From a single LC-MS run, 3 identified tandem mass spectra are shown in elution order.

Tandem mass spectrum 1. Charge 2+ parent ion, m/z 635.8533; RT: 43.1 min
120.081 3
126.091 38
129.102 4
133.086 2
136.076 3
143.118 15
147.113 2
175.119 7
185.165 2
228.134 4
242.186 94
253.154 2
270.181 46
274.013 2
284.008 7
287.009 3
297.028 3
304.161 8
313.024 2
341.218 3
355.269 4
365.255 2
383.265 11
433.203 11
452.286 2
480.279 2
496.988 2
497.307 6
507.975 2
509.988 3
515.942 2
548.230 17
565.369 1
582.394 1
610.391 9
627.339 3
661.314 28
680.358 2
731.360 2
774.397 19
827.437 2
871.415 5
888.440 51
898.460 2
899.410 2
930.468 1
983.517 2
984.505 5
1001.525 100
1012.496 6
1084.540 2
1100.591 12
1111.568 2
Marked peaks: a1 (143.118), y1 (175.119), internal IN (228.134), a2 (242.186), b2-NH3 (253.154), b2 (270.181), y2 (304.161), internal INL (341.218), a3 (355.269), b3-H2O (365.255), b3 (383.265), y3 (433.203), b4-NH3 (480.279), b4 (497.307), y4 (548.230), a5 (582.394), b5 (610.391), prec-NH3²⁺ (627.339), y5 (661.314), y6 (774.397), y7-NH3 (871.415), y7 (888.440), y8-H2O (983.517), y8-NH3 (984.505), y8 (1001.525), y9 (1100.591)
Rank 1: (ac)-KVINLIDEER (prob. 90%); K(ac)VINLIDEER (prob. 5%)
Localization is not certain.
Modifications: acetylation on the N-terminus; Formula: C55H95N15O19; Calculated mass: 1269.6929 Da; Bonds covered: 9 of 9; Protein's organism: Homo sapiens

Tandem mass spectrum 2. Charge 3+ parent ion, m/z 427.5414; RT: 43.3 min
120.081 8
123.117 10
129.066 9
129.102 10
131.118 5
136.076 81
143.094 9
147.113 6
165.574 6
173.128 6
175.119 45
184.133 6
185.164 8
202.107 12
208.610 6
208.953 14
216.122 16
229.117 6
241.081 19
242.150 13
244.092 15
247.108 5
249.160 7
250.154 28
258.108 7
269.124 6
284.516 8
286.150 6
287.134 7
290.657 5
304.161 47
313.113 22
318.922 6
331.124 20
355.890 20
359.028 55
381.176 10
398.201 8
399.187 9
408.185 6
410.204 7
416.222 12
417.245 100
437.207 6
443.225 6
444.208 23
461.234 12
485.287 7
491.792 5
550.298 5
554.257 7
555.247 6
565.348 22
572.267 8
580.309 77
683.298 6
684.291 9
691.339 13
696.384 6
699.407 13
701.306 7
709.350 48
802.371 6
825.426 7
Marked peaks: immonium Y (136.076), y1 (175.119), internal LQ (242.150), b2 (244.092), internal QE (258.108), y2-H2O (286.150), y2-NH3 (287.134), y4²⁺ (290.657), y2 (304.161), b3-H2O (313.113), b3 (331.124), y6-H2O²⁺ (410.204), y3 (417.245), b4 (444.208), b5-H2O (554.257), b5 (572.267), y4 (580.309), b6-H2O (683.298), y5-H2O (691.339), b6 (701.306), y5 (709.350)
Rank 1: QDSLQEYLER (prob. 99%)
Modifications: none; Formula: C54H85N15O21; Calculated mass: 1279.6044 Da; Bonds covered: 8 of 9; Protein's organism: Homo sapiens

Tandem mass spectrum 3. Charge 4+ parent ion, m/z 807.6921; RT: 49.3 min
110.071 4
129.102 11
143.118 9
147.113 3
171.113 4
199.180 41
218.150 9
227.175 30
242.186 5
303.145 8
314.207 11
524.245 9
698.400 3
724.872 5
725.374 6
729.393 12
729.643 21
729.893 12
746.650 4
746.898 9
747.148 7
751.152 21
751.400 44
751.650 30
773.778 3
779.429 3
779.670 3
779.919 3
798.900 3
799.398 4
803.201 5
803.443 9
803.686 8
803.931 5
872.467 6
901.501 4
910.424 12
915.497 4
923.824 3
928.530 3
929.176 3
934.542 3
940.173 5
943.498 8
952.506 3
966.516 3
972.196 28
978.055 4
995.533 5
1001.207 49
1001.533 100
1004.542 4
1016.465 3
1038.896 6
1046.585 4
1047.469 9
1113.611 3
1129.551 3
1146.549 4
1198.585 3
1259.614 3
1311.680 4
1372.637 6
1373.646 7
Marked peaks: immonium H (110.071), y1-H2O (129.102), internal GI-CO (143.118), y1 (147.113), internal GI (171.113), a2 (199.180), y2 (218.150), b2 (227.175), internal KL (242.186), b3 (314.207), y10²⁺ (524.245), y27⁴⁺ (729.393), y27⁴⁺ iso1 (729.643), y27⁴⁺ iso2 (729.893), y28⁴⁺ (751.152), y14²⁺ (751.400), prec-H2O⁴⁺ (803.201), prec-NH3⁴⁺ (803.443), prec-NH3⁴⁺ iso1 (803.686), prec-NH3⁴⁺ iso2 (803.931), y25³⁺ (901.501), y9 (910.424), y17²⁺ (915.497), y27³⁺ (972.196), y28³⁺ (1001.207), y28³⁺ iso1 (1001.533), y29³⁺ (1038.896), y10 (1047.469), y11 (1146.549), y12 (1259.614)
Rank 1: LLSPDSIRAQFGISKLKNIVHGASNAYEAK (prob. 90%)
Modifications: none; Formula: C144H235N41O43; Calculated mass: 3226.7462 Da; Bonds covered: 12 of 29; Protein's organism: Homo sapiens

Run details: Source species: Homo sapiens. Proteins were cut into peptides with trypsin. Which fragmentation method? HCD.